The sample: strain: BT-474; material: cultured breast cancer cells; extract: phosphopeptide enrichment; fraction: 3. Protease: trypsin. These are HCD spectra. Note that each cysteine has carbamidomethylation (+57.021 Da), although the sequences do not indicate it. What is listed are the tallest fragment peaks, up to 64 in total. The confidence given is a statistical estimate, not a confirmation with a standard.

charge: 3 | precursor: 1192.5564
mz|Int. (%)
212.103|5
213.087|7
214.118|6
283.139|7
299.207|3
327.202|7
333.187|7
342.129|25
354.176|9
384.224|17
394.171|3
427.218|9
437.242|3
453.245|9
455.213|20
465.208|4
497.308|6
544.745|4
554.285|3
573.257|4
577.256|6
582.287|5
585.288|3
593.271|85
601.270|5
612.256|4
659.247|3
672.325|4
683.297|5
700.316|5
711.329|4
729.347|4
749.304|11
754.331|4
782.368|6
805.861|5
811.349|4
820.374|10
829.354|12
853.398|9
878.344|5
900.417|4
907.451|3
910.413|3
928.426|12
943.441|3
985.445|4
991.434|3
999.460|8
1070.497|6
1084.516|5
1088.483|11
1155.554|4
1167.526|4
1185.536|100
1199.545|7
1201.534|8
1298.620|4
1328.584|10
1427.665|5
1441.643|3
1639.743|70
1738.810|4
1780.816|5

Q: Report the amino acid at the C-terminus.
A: Arginine (R)

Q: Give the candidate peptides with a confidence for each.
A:
* [Carbamyl]-LGLGIDEDEVAAEEPNAAVPDEIPPLEGDEDASR [99%]

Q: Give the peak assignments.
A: y11 1185.536, y11^2 593.271, y15 1639.743, internal PDE 342.129, internal PDEI 455.213, b4 384.224, y10 1088.483, y7 749.304, y15^2 820.374, internal PNAA 354.176, internal PNAAV 453.245, internal PNA 283.139, internal PD 213.087, y3 333.187, b3 327.202, b2 214.118, y5 577.256, b5 497.308, internal PN 212.103, b10 1084.516, y13 1427.665, y8 878.344, y16 1738.810, y12 1298.620, y10^2 544.745, b9 985.445, y11-H2O 1167.526, b11 1155.554, y9 991.434, a3 299.207

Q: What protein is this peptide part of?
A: Heat shock protein HSP 90-beta (HSP90AB1, P08238), residues 686 to 719.

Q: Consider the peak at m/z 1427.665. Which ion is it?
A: Ion: y13. m/z: 1427.665. Corresponds to the last 13 residues (EIPPLEGDEDASR), charge 1+.